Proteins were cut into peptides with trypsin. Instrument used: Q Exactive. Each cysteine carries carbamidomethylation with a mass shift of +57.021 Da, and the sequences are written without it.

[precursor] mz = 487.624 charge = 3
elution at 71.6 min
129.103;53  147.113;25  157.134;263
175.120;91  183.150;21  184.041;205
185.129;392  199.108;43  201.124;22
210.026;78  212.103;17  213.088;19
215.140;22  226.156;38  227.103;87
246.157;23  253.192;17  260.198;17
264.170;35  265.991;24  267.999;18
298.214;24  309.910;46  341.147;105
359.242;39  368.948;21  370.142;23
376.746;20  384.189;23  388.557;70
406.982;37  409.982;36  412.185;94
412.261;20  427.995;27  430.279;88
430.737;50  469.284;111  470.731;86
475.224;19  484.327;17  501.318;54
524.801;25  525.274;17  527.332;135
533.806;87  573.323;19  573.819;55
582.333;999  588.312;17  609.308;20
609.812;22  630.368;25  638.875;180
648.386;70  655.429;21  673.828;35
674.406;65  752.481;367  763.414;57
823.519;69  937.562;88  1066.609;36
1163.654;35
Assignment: IALPENAPKPAAIR
ID confidence: 99%
Alternatives: -
PTMs: none; Elemental formula: C66H113N19O18; Calculated monoisotopic mass: 1459.8511 Da; Bonds covered: 11 of 13; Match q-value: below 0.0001; Measured neutral mass: 1459.850 Da; Residues whose order the peaks leave open: I1-A2, A12-I13
Fragment assignments:
129.103;53[?]  147.113;25[?]  157.134;263[a2]
175.120;91[y1]  183.150;21[?]  184.041;205[?]
185.129;392[b2]  199.108;43[internal PE-CO]  201.124;22[?]
210.026;78[?]  212.103;17[?]  213.088;19[?]
215.140;22[?]  226.156;38[internal PK]  227.103;87[internal PE]
246.157;23[?]  253.192;17[?]  260.198;17[?]
264.170;35[y5++]  265.991;24[?]  267.999;18[?]
298.214;24[b3]  309.910;46[?]  341.147;105[internal PEN]
359.242;39[y3]  368.948;21[?]  370.142;23[?]
376.746;20[y7++]  384.189;23[?]  388.557;70[y11+++]
406.982;37[?]  409.982;36[?]  412.185;94[internal PENA]
412.261;20[y8++]  427.995;27[?]  430.279;88[y4]
430.737;50[?]  469.284;111[y9++]  470.731;86[?]
475.224;19[?]  484.327;17[?]  501.318;54[?]
524.801;25[y10-H2O++]  525.274;17[?]  527.332;135[y5]
533.806;87[y10++]  573.323;19[y11-H2O++]  573.819;55[y11-NH3++]
582.333;999[y11++]  588.312;17[?]  609.308;20[?]
609.812;22[?]  630.368;25[y12-NH3++]  638.875;180[y12++]
648.386;70[?]  655.429;21[y6]  673.828;35[?]
674.406;65[?]  752.481;367[y7]  763.414;57[?]
823.519;69[y8]  937.562;88[y9]  1066.609;36[y10]
1163.654;35[y11]